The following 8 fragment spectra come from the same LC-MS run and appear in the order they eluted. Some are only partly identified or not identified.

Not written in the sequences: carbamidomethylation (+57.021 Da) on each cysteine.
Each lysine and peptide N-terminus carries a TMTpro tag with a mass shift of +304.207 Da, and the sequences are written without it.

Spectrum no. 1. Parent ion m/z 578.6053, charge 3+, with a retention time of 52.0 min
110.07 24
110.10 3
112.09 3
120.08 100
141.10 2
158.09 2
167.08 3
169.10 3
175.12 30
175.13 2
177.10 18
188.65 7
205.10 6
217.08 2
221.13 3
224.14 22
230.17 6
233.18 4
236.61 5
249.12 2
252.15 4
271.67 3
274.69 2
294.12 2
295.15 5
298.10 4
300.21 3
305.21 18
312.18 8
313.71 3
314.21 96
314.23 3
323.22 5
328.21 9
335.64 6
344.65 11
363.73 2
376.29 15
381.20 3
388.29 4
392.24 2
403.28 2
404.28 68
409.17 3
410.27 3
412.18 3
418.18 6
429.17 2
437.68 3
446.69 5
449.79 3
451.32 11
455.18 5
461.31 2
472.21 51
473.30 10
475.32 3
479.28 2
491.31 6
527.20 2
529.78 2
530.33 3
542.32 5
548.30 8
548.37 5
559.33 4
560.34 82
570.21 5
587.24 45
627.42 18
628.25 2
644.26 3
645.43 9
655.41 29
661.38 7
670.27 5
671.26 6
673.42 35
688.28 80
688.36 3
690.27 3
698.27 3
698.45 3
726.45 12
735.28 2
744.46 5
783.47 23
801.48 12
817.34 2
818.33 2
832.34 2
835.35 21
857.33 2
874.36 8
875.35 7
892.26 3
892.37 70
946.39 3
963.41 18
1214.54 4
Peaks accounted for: 175.12 [y1 +R]; 312.18 [y2 +H]; 472.21 [y3 +C]; 236.61 [y3 2+]; 587.24 [y4 +D]; 294.12 [y4 2+]; 688.28 [y5 +T]; 344.65 [y5 2+]; 835.35 [y6 +F]; 418.18 [y6 2+]; 892.37 [y7 +G]; 446.69 [y7 2+]; 963.41 [y8 +A]; 404.28 [b1 +V]; 491.31 [b2 +S]; 158.09 [y1-NH3]; 295.15 [y2-NH3]; 455.18 [y3-NH3]; 570.21 [y4-NH3]; 670.27 [y5-H2O]; 671.26 [y5-NH3]; 335.64 [y5-H2O 2+]; 817.34 [y6-H2O]; 818.33 [y6-NH3]; 409.17 [y6-H2O 2+]; 874.36 [y7-H2O]; 875.35 [y7-NH3]; 437.68 [y7-H2O 2+]; 946.39 [y8-NH3]; 473.30 [b2-H2O]; 560.34 [b3-H3PO4]; 673.42 [b4-H3PO4]; 744.46 [b5-H3PO4]; 801.48 [b6-H3PO4]; 376.29 [a1]; 177.10 [internal-GF-CO]; 205.10 [internal-GF]; 217.08 [internal-TD]; 221.13 [internal-FT-CO]; 249.12 [internal-FT]; 298.10 [internal-CH]; 110.07 [imm. H]; 112.09 [imm. R-NH3]; 120.08 [imm. F]; 305.21 [cleaved tag]
Suggested sequence: VSS(ph)LAGFTDCHR [0.95]

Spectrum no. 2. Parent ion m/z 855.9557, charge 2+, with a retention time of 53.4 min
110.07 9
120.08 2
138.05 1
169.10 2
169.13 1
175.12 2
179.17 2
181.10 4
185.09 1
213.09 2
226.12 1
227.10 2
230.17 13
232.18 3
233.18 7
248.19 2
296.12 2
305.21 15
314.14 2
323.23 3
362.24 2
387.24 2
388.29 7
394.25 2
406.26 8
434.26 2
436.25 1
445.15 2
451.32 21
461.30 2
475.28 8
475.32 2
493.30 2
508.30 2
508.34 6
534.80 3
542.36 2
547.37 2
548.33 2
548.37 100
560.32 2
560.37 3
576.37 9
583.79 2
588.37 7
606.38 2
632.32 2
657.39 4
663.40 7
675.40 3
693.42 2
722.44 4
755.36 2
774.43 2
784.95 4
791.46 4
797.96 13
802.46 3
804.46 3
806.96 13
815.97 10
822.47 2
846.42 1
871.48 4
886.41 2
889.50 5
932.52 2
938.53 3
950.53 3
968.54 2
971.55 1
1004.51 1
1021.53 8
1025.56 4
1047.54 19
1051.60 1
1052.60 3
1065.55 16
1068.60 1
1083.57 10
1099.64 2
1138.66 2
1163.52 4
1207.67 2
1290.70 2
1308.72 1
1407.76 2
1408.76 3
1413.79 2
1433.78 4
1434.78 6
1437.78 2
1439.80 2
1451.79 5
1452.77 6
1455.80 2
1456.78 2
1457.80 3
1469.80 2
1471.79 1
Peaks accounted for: 451.32 [y1 +K]; 548.37 [y2 +P]; 663.40 [y3 +D]; 791.46 [y4 +Q]; 938.53 [y5 +F]; 1025.56 [y6 +S]; 406.26 [b1 +T]; 1163.52 [b7]; 774.43 [y4-NH3]; 1207.67 [y8-H3PO4]; 475.28 [b2-H3PO4]; 588.37 [b3-H3PO4]; 675.40 [b4-H3PO4]; 755.36 [b4-H2O]; 822.47 [b5-H3PO4]; 950.53 [b6-H3PO4]; 1065.55 [b7-H3PO4]; 806.96 [prec-H3PO4 2+]; 185.09 [internal-DP-CO]; 213.09 [internal-DP]; 120.08 [imm. F]; 305.21 [cleaved tag]
Suggested sequence: TS(ph)LSFQDPK [0.65]; TSLS(ph)FQDPK [0.35]
These differ only in where the modification sits.

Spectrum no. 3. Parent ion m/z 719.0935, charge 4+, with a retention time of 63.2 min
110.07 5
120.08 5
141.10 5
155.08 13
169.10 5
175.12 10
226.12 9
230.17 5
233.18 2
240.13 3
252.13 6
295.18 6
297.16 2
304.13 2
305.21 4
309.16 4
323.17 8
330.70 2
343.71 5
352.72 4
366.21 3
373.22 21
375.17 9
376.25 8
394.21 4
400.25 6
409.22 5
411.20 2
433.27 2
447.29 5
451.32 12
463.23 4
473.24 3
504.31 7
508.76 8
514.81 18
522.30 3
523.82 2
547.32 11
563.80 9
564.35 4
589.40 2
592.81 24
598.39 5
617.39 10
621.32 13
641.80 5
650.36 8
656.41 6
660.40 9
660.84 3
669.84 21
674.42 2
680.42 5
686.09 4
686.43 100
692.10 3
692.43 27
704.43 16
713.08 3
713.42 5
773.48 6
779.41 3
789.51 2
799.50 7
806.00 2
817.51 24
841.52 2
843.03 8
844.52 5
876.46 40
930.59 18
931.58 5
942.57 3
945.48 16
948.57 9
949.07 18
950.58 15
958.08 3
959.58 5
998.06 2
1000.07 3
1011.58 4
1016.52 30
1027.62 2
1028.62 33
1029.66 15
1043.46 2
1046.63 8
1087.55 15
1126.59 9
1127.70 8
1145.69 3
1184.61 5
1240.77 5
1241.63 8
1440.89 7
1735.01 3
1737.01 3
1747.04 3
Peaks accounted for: 451.32 [y1 +K]; 598.39 [y2 +F]; 713.42 [y3 +D]; 433.27 [b1 +Q]; 547.32 [b2 +N]; 660.40 [b3 +L]; 773.48 [b4 +L]; 844.52 [b5 +A]; 120.08 [imm. F]; 305.21 [cleaved tag]
Suggested sequence: QNLLAPQNAVS(ph)S(ph)EETNDFK [0.45]; QNLLAPQNAVS(ph)SEET(ph)NDFK [0.20]; QNLLAPQNAVSS(ph)EET(ph)NDFK [0.20]
These differ only in where the modification sits.

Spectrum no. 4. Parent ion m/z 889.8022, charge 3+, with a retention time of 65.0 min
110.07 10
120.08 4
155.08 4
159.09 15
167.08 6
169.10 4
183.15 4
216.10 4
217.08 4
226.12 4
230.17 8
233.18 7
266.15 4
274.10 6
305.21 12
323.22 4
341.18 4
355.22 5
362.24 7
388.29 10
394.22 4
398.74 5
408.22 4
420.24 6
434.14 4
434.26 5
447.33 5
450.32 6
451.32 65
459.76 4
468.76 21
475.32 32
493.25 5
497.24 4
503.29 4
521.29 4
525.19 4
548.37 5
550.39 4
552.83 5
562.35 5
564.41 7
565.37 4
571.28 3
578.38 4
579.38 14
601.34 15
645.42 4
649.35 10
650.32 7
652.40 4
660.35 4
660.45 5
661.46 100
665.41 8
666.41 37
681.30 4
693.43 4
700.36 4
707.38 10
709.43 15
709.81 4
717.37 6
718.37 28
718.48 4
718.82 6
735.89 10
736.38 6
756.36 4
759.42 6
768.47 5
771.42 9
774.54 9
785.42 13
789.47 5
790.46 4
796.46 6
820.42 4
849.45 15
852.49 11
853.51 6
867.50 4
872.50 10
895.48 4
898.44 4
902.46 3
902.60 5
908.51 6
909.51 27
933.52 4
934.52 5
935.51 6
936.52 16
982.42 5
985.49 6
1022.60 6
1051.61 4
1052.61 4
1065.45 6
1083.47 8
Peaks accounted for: 451.32 [y1 +K]; 564.41 [y2 +L]; 661.46 [y3 +P]; 774.54 [y4 +I]; 902.60 [y5 +Q]; 362.24 [b1 +G]; 475.32 [b2 +I]; 709.43 [b4 +PH]; 355.22 [b4 2+]; 796.46 [b5 +S]; 398.74 [b5 2+]; 867.50 [b6 +A]; 434.26 [b6 2+]; 768.47 [y12-H3PO4 2+]; 936.52 [b7-H3PO4]; 468.76 [b7-H3PO4 2+]; 650.32 [b10-H3PO4 2+]; 756.36 [b12-H3PO4 2+]; 898.44 [b15-H3PO4 2+]; 447.33 [a2]; 497.24 [internal-PDGVQ]; 110.07 [imm. H]; 305.21 [cleaved tag]
Suggested sequence: GIPHSAS(ph)PVS(ph)PDGVQIPLK [0.99]

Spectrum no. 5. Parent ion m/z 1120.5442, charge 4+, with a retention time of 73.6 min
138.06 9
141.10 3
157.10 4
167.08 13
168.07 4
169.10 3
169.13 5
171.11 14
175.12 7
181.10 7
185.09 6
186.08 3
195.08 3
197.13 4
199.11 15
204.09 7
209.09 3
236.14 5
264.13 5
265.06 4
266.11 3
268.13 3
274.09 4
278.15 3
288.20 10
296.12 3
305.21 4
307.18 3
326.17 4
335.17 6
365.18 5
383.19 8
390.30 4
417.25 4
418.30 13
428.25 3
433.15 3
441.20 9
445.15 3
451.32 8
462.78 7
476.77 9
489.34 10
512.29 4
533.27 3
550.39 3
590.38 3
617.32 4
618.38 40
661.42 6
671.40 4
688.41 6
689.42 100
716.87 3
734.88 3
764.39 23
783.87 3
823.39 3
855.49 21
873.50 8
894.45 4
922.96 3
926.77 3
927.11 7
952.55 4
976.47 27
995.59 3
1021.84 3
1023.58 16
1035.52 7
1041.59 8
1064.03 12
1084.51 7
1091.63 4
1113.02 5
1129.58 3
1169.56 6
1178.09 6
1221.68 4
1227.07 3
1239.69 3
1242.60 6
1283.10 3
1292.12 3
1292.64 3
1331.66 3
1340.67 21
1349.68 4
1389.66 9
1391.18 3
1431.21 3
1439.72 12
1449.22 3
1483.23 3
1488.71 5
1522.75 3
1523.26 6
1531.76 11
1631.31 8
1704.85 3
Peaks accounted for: 175.12 [y1 +R]; 288.20 [y2 +L]; 417.25 [y3 +E]; 617.32 [y5 +AE]; 764.39 [y6 +F]; 976.47 [y8 +PD]; 783.87 [y13 2+]; 1084.51 [y19 2+]; 1113.02 [y20 2+ +G]; 1169.56 [y21 2+ +L]; 1227.07 [y22 2+ +D]; 1389.66 [y25 2+ +PVE]; 926.77 [y25 3+]; 1488.71 [y27 2+ +PT]; 418.30 [b1 +L]; 489.34 [b2 +A]; 618.38 [b3 +E]; 689.42 [b4 +A]; 734.88 [y13-H3PO4 2+]; 922.96 [y17-H3PO4 2+]; 1035.52 [y19-H3PO4 2+]; 1064.03 [y20-H3PO4 2+]; 1178.09 [y22-H3PO4 2+]; 1242.60 [y23-H3PO4 2+]; 1340.67 [y25-H3PO4 2+]; 1391.18 [y26-H3PO4 2+]; 1439.72 [y27-H3PO4 2+]; 1483.23 [y28-H3PO4 2+]; 1531.76 [y29-H3PO4 2+]; 671.40 [b4-H2O]; 855.49 [b6-H3PO4]; 952.55 [b7-H3PO4]; 1023.58 [b8-H3PO4]; 1221.68 [b10-H3PO4]; 390.30 [a1]; 590.38 [a3]; 661.42 [a4]; 141.10 [internal-AP-CO]; 157.10 [internal-PS-CO]; 167.08 [internal-PS-H2O]; 169.10 [internal-AP]; 169.13 [internal-PV-CO]; 171.11 [internal-LG]; 181.10 [internal-PT-H2O]; 185.09 [internal-PS]; 197.13 [internal-PV]; 199.11 [internal-PT]; 265.06 [internal-PS(ph)]; 326.17 [internal-PVE]; 383.19 [internal-PTPS]; 433.15 [internal-APS(ph)P]; 441.20 [internal-PVED]; 305.21 [cleaved tag]; 927.11 [y25 3+ isotope]
Suggested sequence: LAEAPS(ph)PAPTPSPTPVEDLGPQTSTSPGRLS(ph)PDFAEELR [0.65]; LAEAPSPAPTPS(ph)PTPVEDLGPQTSTSPGRLS(ph)PDFAEELR [0.15]; LAEAPSPAPT(ph)PSPTPVEDLGPQTSTSPGRLS(ph)PDFAEELR [0.10]
These differ only in where the modification sits.

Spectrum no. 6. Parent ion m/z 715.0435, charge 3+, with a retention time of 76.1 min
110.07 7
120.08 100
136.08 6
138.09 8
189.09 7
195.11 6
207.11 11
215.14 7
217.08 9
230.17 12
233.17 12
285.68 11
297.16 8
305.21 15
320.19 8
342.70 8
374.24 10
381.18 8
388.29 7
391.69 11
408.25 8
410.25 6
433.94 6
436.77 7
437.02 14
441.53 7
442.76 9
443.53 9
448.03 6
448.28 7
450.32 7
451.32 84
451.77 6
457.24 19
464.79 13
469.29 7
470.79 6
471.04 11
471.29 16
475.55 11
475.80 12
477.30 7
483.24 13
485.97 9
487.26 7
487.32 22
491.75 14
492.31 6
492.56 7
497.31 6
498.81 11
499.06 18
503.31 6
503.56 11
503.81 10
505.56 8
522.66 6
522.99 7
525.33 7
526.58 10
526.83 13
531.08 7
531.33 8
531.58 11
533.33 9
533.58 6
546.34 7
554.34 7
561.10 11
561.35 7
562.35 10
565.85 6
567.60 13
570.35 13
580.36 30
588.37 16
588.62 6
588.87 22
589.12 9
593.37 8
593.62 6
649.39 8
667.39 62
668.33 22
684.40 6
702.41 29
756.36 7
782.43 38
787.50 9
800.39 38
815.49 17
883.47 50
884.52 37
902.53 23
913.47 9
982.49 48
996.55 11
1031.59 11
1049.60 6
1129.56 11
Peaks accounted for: 451.32 [y1 +K]; 580.36 [y2 +E]; 667.39 [y3 +S]; 782.43 [y4 +D]; 883.47 [y5 +T]; 996.55 [y6 +L]; 800.39 [b4]; 913.47 [b5 +L]; 562.35 [y2-H2O]; 649.39 [y3-H2O]; 487.32 [b2-H3PO4]; 588.37 [b3-H3PO4]; 668.33 [b3-H2O]; 702.41 [b4-H3PO4]; 815.49 [b5-H3PO4]; 902.53 [b6-H3PO4]; 982.49 [b6-H2O]; 1049.60 [b7-H3PO4]; 1129.56 [b7-H2O]; 189.09 [internal-TD-CO]; 215.14 [internal-LT]; 217.08 [internal-TD]; 120.08 [imm. F]; 305.21 [cleaved tag]
Suggested sequence: S(ph)LTNLSFLTDSEK [0.95]

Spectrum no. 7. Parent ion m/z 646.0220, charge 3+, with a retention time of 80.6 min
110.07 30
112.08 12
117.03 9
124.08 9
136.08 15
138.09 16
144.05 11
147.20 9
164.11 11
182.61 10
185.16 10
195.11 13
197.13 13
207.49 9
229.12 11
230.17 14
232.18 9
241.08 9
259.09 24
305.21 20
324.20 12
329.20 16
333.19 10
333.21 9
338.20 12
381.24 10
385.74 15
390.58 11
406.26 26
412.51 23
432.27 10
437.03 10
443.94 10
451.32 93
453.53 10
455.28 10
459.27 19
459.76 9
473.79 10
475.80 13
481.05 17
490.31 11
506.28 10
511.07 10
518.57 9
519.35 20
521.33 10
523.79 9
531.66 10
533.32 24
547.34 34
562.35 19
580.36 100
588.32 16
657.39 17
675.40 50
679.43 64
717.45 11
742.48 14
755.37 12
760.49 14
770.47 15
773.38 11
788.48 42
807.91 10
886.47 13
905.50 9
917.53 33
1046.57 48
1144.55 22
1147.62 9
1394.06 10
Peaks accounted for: 451.32 [y1 +K]; 580.36 [y2 +E]; 679.43 [y3 +V]; 406.26 [b1 +T]; 519.35 [b2 +I]; 773.38 [b4 +S(ph)S]; 886.47 [b5 +L]; 1144.55 [b7 +EE]; 562.35 [y2-H2O]; 675.40 [b4-H3PO4]; 755.37 [b4-H2O]; 788.48 [b5-H3PO4]; 917.53 [b6-H3PO4]; 1046.57 [b7-H3PO4]; 229.12 [internal-VE]; 241.08 [internal-EE-H2O]; 259.09 [internal-EE]; 305.21 [cleaved tag]
Suggested sequence: TIS(ph)SLEEIVEK [0.55]; TISS(ph)LEEIVEK [0.45]
These differ only in where the modification sits.

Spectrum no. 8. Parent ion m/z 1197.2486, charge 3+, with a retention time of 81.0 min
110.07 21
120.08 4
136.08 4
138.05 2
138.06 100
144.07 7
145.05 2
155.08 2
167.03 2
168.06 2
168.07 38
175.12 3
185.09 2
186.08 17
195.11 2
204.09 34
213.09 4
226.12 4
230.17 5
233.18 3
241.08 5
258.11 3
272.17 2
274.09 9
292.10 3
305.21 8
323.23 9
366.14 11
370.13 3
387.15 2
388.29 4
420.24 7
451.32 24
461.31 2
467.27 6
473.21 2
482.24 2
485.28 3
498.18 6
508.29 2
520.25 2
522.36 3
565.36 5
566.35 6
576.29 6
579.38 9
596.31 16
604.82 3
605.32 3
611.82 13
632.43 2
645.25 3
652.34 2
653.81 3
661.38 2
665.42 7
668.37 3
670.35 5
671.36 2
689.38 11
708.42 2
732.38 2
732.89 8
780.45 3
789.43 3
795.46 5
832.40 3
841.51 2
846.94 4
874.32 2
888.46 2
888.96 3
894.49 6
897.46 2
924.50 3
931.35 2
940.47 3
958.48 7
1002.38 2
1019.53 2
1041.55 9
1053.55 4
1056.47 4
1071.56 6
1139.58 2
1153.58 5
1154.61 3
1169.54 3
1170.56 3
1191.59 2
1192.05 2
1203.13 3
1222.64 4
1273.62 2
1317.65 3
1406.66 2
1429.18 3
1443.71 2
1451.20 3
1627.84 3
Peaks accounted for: 451.32 [y1 +K]; 566.35 [y2 +D]; 665.42 [y3 +V]; 780.45 [y4 +D]; 894.49 [y5 +N]; 1041.55 [y6 +F]; 420.24 [b1 +D]; 1056.47 [b7]; 1169.54 [b8 +L]; 653.81 [b9 2+ +H]; 576.29 [b3-H3PO4]; 689.38 [b4-H3PO4]; 958.48 [b7-H3PO4]; 1071.56 [b8-H3PO4]; 604.82 [b9-H3PO4 2+]; 1191.59 [prec-NH3 3+]; 110.07 [imm. H]; 120.08 [imm. F]; 305.21 [cleaved tag]; 605.32 [b9-H3PO4 2+ isotope]; 1170.56 [b8 isotope]
Suggested sequence: DSS(ph)LPGDLHVTSGPESPFNNIFNDVDK [0.60]; DS(ph)SLPGDLHVTSGPESPFNNIFNDVDK [0.30]
These differ only in where the modification sits.

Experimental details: Source organism: Homo sapiens. The study asks how 3D spheroid culture, which mimics malignant peritoneal effusion, changes the proteome and phosphoproteome of high grade endometrial carcinoma cells, and whether the kinase MAPK14 (p38a) is needed for these changes. Wild type and MAPK14 knockout HEC-50B cells were grown as 2D monolayers or 3D spheroids for 12 days in biological triplicate, then TMTpro 16plex labelled and pooled. These runs are the phosphopeptide-enriched fractions of the pooled plex. CSK lysis, reduction/alkylation, LysC/trypsin digestion, TMTpro 16plex labelling, pooling, high pH reversed-phase fractionation, Fe-NTA phosphopeptide enrichment; nanoLC on Aurora C18, 100 min gradient, Orbitrap Exploris 480 turboTMTpro, HCD. The digesting enzyme was trypsin. Mass spectrometer Orbitrap Exploris 480, fragmentation HCD.